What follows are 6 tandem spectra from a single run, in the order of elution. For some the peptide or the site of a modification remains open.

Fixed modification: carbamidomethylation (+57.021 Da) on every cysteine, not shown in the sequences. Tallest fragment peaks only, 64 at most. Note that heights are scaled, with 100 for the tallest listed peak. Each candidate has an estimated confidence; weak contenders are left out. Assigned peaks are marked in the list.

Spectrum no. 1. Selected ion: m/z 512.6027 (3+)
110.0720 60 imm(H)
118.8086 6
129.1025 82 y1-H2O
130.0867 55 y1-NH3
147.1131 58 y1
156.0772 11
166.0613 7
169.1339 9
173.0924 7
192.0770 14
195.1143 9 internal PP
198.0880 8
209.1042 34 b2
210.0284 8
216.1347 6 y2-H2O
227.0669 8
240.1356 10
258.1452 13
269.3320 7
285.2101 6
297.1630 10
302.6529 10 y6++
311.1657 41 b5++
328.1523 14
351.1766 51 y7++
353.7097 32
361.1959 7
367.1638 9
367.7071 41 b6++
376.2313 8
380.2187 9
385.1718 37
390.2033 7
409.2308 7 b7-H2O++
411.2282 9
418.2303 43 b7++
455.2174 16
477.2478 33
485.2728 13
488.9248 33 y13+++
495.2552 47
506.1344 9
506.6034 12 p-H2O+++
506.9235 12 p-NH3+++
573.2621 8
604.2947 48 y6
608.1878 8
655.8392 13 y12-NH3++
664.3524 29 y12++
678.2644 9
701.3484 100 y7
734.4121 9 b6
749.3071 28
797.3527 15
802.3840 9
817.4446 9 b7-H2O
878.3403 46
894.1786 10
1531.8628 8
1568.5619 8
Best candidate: AHQRQLTPPEGSSK
Confidence: fairly confident, 90%
Close rivals: none
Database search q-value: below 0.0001

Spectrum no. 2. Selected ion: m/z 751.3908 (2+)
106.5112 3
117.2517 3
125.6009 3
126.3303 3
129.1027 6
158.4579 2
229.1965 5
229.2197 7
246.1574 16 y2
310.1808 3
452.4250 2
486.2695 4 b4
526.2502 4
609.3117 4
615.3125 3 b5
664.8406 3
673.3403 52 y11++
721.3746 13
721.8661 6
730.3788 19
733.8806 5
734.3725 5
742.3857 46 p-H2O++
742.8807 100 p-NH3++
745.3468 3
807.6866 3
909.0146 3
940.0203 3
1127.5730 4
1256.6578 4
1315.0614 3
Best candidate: RSLEERVQEEAR
Confidence: fairly confident, 90%
Close rivals: none
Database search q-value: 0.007

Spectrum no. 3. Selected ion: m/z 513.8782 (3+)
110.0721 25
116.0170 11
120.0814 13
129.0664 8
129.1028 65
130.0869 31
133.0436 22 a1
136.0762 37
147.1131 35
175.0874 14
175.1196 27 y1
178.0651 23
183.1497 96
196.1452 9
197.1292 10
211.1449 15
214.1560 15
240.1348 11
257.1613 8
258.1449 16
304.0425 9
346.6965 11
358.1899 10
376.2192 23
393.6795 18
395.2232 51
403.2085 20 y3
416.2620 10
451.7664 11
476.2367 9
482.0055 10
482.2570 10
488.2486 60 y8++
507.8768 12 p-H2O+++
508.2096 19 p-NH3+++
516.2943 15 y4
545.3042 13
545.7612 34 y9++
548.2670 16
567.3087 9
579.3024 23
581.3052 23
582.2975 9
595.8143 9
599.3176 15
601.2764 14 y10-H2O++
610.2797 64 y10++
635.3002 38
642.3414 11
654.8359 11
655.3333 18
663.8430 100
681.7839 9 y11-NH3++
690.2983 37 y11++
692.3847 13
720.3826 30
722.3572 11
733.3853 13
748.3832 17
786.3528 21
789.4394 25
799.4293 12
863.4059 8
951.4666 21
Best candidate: CCEDGMRDIPMR
Confidence: confident, 99%
Close rivals: none
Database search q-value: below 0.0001

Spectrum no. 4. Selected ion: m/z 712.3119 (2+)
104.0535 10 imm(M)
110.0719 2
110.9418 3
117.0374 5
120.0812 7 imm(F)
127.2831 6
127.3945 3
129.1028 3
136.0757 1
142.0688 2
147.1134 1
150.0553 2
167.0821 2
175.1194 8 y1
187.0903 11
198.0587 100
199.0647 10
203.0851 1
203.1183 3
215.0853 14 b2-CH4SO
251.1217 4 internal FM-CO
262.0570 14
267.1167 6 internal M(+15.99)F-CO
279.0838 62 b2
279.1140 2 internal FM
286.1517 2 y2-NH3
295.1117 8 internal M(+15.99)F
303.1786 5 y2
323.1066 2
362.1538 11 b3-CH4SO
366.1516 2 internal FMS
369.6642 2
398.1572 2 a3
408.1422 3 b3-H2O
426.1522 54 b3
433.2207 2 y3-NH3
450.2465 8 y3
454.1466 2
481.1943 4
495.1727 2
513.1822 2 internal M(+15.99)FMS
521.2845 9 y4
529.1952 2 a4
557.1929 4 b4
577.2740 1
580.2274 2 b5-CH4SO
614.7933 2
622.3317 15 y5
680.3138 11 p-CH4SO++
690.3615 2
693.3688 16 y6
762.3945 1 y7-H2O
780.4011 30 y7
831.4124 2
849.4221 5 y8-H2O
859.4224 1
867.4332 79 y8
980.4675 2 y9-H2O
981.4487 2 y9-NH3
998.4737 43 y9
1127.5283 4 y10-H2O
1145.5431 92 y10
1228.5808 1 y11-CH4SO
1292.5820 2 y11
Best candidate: MM(+15.99)FMSSATAFQR
Confidence: fairly confident, 95%
Close rivals: none
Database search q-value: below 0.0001

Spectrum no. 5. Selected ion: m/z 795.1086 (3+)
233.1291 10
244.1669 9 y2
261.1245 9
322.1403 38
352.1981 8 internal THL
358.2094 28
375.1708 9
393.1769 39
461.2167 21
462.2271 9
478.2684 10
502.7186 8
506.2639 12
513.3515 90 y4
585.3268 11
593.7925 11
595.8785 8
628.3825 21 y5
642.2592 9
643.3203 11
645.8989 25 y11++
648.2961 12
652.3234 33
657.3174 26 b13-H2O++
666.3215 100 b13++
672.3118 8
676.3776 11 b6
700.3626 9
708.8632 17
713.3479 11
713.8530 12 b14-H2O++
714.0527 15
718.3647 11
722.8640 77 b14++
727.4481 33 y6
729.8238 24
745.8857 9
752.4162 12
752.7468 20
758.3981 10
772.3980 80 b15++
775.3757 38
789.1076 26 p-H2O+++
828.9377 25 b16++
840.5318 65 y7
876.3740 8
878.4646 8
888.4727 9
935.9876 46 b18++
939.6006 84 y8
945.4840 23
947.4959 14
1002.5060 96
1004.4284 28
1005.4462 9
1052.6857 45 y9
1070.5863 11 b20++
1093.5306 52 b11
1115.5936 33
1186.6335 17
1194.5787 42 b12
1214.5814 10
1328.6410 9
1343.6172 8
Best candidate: RGYSLVSGGTDTHLVLVDLRPK
Confidence: fairly confident, 90%
Close rivals: none
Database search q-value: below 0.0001

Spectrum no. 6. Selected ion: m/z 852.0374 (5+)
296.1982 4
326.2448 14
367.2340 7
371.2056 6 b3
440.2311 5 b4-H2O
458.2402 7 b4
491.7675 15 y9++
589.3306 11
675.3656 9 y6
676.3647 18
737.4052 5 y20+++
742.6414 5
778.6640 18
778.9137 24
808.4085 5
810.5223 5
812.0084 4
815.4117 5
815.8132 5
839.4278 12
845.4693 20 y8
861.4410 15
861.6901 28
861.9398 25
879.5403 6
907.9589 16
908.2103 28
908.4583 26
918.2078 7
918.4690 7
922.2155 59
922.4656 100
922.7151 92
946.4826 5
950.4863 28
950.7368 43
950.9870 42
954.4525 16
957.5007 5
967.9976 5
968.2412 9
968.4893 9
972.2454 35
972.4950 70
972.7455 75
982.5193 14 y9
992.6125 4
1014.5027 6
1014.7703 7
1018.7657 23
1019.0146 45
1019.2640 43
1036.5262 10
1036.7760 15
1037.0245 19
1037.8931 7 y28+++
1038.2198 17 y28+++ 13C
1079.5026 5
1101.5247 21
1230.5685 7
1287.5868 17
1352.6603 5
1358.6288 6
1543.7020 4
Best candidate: LAWSLGWSEDGPERIYADRVLAGYNNLNLHGIAMNAIR
Confidence: tentative, 60%
Close rivals: none
Further peaks fit a co-eluting peptide: VLILGSGGLSIGQAGEFDYSGSQAVK/3 at m/z 851.78, with b3 326.2448, y6 589.3306, y7 676.3647, y8 839.4278, y9 954.4525, y10 1101.5247, y11 1230.5685, y12 1287.5868, y13 1358.6288, y15 1543.7020

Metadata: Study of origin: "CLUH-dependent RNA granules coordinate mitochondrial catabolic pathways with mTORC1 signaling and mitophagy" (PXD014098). Organism of origin: Mus musculus. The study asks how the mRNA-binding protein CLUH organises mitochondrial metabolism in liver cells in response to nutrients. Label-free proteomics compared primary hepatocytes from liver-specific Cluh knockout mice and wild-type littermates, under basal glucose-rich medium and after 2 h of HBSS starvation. Recorded for this sample: material: primary hepatocytes; genotype: liver-specific Cluh knockout. Digestion was done with trypsin. Recorded with HCD fragmentation (instrument: Q Exactive).